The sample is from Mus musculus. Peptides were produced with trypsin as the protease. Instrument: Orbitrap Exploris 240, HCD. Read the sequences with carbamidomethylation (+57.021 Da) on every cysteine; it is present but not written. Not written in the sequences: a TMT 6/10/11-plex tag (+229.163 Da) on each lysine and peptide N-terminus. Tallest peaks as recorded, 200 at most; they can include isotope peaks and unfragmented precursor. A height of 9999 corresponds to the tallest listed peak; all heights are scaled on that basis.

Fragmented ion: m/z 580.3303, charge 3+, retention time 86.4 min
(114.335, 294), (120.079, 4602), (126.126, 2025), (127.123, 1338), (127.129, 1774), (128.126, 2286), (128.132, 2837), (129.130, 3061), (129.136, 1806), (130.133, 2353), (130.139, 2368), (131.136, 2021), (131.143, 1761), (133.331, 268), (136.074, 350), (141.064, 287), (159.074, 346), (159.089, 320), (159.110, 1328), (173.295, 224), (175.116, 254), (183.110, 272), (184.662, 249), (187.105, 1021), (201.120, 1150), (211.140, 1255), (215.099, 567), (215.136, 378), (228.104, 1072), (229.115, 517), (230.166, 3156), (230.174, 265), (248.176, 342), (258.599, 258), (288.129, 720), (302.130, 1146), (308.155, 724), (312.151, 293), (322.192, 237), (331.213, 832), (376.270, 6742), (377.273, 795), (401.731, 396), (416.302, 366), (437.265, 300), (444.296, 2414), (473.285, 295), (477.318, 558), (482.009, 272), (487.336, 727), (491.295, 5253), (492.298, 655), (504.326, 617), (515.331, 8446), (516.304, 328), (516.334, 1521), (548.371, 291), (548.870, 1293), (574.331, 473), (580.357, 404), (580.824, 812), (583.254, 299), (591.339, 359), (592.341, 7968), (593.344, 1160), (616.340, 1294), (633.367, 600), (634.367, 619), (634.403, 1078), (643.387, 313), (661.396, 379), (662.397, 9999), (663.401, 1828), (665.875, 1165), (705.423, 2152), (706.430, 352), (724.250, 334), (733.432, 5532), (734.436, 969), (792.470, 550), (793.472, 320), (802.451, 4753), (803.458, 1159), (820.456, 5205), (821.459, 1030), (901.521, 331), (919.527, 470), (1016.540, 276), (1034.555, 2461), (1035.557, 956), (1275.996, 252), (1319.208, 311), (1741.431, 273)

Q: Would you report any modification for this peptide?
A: Yes. To be listed: deamidation on N11.

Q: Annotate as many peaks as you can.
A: 662.397 = b4+, 515.331 = b3+, 592.341 = y3+, 376.270 = y1+, 733.432 = b5+, 491.295 = y2+, 820.456 = y5+, 802.451 = b6-H2O+, 120.079 = F immonium, 230.166 = tag ion, 129.130 = reporter ion, 128.132 = reporter ion, 1034.555 = b8+, 444.296 = b2+, 130.139 = reporter ion, 130.133 = reporter ion, 128.126 = reporter ion, 705.423 = y4+, 126.126 = reporter ion, 131.136 = reporter ion, 663.401 = b4+ isotope, 129.136 = reporter ion, 127.129 = reporter ion, 131.143 = reporter ion, 516.334 = b3+ isotope, 127.123 = reporter ion, 159.110 = internal SV-CO, 593.344 = y3+ isotope, 803.458 = b6-H2O+ isotope, 201.120 = internal DL-CO, 302.130 = internal SVD, 634.403 = a4+, 821.459 = y5+ isotope, 187.105 = internal SV, 734.436 = b5+ isotope, 1035.557 = b8+ isotope, 331.213 = b1+, 377.273 = y1+ isotope, 487.336 = a3+, 492.298 = y2+ isotope, 215.099 = internal VD, 229.115 = internal DL, 574.331 = p-H2O+++, 919.527 = b7+, 215.136 = internal LT, 416.302 = a2+, 706.430 = y4+ isotope, 159.074 = internal AS, 901.521 = b7-H2O+, 473.285 = y2-H2O+, 141.064 = internal AS-H2O, 1016.540 = b8-H2O+

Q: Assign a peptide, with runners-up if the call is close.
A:
1) TLAFASVDLTN(deam)K: high

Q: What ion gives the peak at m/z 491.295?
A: At m/z 491.295 the ion is y2+, which denotes the last 2 residues (NK), charge 1+.

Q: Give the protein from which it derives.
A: Acyl-coenzyme A thioesterase 13 (Acot13, Q9CQR4), residues 112 to 123.

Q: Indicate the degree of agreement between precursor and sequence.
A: Calc. m/z 580.3379, error -13.1 ppm.